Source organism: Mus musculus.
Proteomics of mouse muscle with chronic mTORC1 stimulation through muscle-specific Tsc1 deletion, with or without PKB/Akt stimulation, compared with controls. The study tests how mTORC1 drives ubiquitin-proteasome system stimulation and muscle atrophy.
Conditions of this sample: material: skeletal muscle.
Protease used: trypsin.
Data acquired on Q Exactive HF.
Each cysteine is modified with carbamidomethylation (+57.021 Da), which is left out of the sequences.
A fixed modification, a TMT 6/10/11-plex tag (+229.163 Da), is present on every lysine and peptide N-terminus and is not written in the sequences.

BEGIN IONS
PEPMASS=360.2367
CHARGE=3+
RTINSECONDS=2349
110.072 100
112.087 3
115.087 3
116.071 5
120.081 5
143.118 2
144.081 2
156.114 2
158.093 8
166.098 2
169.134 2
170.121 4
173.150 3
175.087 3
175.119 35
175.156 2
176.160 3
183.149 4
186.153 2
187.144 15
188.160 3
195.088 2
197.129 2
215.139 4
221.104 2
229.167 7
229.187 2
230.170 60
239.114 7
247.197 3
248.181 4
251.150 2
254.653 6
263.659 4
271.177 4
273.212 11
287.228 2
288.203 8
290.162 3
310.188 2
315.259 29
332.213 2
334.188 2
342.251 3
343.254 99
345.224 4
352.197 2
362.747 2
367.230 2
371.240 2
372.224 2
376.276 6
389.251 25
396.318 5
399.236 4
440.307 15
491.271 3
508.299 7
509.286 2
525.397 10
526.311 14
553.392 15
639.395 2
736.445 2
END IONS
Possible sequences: {"LPLHTLR": "almost certain, 98%"}
Error: +2.0 ppm | Explained intensity: 82% | Bonds covered: 6 of 6 | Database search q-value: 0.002 | Order not shown by the fragments: none
Matched peaks: 110.072 [H immonium], 112.087 [R-NH3 immonium], 158.093 [y1-NH3], 175.119 [y1], 187.144 [int(TL-CO)], 197.129 [int(TL-H2O)], 215.139 [int(TL)], 221.104 [int(HT-H2O)], 230.170 [tag ion], 239.114 [int(HT)], 251.150 [int(LH)], 254.653 [y4-H2O++], 263.659 [y4++], 271.177 [y2-NH3], 288.203 [y2], 315.259 [a1], 334.188 [int(LHT-H2O)], 343.254 [b1], 352.197 [int(LHT)], 371.240 [y3-H2O], 372.224 [y3-NH3], 389.251 [y3], 440.307 [b2], 508.299 [y4-H2O], 509.286 [y4-NH3], 525.397 [a3], 526.311 [y4], 553.392 [b3], 639.395 [y5], 736.445 [y6]